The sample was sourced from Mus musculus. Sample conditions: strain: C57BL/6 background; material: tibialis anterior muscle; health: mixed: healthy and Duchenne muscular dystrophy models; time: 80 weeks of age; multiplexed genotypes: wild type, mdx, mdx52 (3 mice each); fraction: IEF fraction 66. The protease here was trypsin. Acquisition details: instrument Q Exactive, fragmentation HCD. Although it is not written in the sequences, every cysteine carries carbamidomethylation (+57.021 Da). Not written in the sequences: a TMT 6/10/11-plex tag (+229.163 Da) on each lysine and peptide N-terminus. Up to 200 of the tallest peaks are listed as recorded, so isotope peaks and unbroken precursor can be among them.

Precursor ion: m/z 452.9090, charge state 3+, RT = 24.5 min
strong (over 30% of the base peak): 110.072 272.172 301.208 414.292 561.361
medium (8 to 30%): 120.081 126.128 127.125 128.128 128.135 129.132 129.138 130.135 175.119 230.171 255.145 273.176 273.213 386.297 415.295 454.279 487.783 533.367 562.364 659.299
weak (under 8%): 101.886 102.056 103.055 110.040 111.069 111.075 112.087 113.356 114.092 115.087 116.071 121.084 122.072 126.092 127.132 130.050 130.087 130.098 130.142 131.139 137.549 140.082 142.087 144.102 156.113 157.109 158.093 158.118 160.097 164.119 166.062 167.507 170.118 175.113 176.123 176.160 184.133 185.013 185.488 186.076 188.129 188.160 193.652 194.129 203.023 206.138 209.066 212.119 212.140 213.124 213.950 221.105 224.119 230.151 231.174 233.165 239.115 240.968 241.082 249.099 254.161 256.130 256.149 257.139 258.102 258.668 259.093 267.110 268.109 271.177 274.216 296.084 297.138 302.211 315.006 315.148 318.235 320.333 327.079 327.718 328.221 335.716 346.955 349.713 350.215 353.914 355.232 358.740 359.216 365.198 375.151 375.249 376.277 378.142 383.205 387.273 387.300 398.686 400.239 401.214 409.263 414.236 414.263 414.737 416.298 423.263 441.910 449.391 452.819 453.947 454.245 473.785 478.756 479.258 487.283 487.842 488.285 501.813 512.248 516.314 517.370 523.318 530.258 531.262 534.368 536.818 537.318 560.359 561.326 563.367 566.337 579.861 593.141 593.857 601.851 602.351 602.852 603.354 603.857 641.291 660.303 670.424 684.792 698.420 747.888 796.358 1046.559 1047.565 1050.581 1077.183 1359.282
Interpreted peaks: 102.056: immonium E, 110.072: immonium H, 111.075: immonium H isotope, 112.087: immonium R-NH3, 120.081: immonium F, 121.084: immonium F isotope, 126.128: reporter ion, 127.125: reporter ion, 127.132: reporter ion, 128.128: reporter ion, 128.135: reporter ion, 129.132: reporter ion, 129.138: reporter ion, 130.135: reporter ion, 130.142: reporter ion, 131.139: reporter ion, 157.109: y1-H2O, 158.093: y1-NH3, 175.119: y1, 176.123: y1 isotope, 230.171: tag ion, 231.174: tag ion isotope, 239.115: HE-CO internal, 241.082: EE-H2O internal, 249.099: HE-H2O internal, 254.161: y2-H2O, 255.145: y2-NH3, 256.149: y2-NH3 isotope, 259.093: EE internal, 267.110: HE internal, 272.172: y2, 273.176: y2 isotope, 273.213: a1, 274.216: a1 isotope, 301.208: b1, 302.211: b1 isotope, 315.148: y7+++, 349.713: b4++, 350.215: b4++ isotope, 383.205: y3-H2O, 386.297: a2, 387.300: a2 isotope, 398.686: y6++, 401.214: y3, 414.236: b5++, 414.292: b2, 414.737: b5++ isotope, 415.295: b2 isotope, 416.298: b2 2nd isotope, 478.756: b6++, 512.248: y4-H2O, 530.258: y4, 531.262: y4 isotope, 533.367: a3, 534.368: a3 isotope, 561.361: b3, 562.364: b3 isotope, 563.367: b3 2nd isotope, 641.291: y5-H2O, 659.299: y5, 660.303: y5 isotope, 670.424: a4, 698.420: b4, 796.358: y6
Possible sequences:
1. AIFHEEEPR, 0.99
Molecular formula: C58[13C]4H94N15[15N]O18
Neutral mass: 1355.705 Da
Residues the ladder does not order: none